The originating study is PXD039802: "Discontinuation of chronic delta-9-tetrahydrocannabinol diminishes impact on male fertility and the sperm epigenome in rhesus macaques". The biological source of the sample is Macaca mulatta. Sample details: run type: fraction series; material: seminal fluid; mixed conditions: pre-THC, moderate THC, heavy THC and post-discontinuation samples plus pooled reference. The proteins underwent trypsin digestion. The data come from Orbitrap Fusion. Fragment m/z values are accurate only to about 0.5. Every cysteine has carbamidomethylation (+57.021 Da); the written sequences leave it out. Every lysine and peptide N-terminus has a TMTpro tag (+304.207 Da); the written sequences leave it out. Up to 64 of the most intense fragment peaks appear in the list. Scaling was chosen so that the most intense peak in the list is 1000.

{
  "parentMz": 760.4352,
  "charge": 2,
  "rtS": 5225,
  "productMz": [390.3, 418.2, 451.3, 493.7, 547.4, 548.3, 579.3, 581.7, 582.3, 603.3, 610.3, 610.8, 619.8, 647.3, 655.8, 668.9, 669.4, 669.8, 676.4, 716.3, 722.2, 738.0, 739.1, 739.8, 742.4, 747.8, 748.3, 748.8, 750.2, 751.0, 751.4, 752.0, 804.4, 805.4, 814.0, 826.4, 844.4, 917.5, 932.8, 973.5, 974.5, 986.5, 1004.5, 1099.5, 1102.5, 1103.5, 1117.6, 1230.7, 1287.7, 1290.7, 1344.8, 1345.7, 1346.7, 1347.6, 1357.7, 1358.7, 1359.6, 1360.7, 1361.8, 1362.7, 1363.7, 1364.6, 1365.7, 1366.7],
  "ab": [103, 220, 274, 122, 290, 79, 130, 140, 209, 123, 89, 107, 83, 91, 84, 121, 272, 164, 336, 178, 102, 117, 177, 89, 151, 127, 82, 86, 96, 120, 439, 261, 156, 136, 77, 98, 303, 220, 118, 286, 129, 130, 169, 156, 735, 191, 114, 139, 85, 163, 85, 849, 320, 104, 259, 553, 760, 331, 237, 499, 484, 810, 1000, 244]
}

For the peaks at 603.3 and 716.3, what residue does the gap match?
Subtraction gives 113.0, which matches the residue mass of leucine or isoleucine (L/I) (113.1).

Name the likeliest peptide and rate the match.
IEEQLSLLDR
ID confidence: almost certain

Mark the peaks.
y5 603.3
y6 716.3
y7 844.4
y8 973.5
y9 1102.5
b1 418.2
b2 547.4
b3 676.4
b4 804.4
b5 917.5
b6 1004.5
b7 1117.6
b8 1230.7
b9 1345.7
y7-H2O 826.4
b6-H2O 986.5
b7-H2O 1099.5
a1 390.3
precursor-H2O++ 751.4
b2 iso1 548.3
y8 iso1 974.5
y9 iso1 1103.5
b9 iso1 1346.7

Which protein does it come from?
Serpin domain-containing protein (EGK_18506, A0A5K1UMZ5), residues 168 to 177 (shared; other genes: 1).

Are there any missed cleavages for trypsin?
Zero.